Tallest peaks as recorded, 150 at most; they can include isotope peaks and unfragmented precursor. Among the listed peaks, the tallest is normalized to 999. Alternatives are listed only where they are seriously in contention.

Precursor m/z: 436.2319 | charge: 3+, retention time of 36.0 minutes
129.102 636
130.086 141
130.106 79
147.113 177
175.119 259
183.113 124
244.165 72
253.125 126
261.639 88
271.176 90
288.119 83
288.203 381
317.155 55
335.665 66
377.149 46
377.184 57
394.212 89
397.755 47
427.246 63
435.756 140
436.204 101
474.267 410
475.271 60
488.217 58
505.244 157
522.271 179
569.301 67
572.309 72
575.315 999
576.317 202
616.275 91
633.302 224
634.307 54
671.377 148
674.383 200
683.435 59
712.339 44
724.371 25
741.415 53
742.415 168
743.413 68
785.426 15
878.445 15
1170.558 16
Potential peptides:
* KM(+15.99)TQQVTGELR [very high]
Modified residues: oxidation on M2; Formula: C53H95N17O19S; Precursor error: +2.1 ppm; Intensity explained: 57%; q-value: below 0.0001
Peak identities: 175.119 (y1+), 288.203 (y2+), 474.267 (y4+), 575.315 (y5+), 674.383 (y6+), 377.184 (b3+), 505.244 (b4+), 253.125 (b4++), 633.302 (b5+), 317.155 (b5++), 271.176 (y2-NH3+), 488.217 (b4-NH3+), 569.301 (b5-CH4SO+), 616.275 (b5-NH3+), 288.119 (int(TGE)), 377.149 (int(M(+15.99)TQ)), 475.271 (y4+ isotope), 576.317 (y5+ isotope), 634.307 (b5+ isotope)

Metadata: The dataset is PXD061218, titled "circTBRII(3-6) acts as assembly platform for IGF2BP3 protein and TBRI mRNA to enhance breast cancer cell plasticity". Sample source (organism): Homo sapiens. Conditions of this sample: strain: MDA-MB-231; material: cell lysate; extract: RNA pull-down with biotinylated antisense probe, on-bead tryptic digest. Protein cleavage by trypsin. Instrument and fragmentation method: Orbitrap Exploris 480, HCD.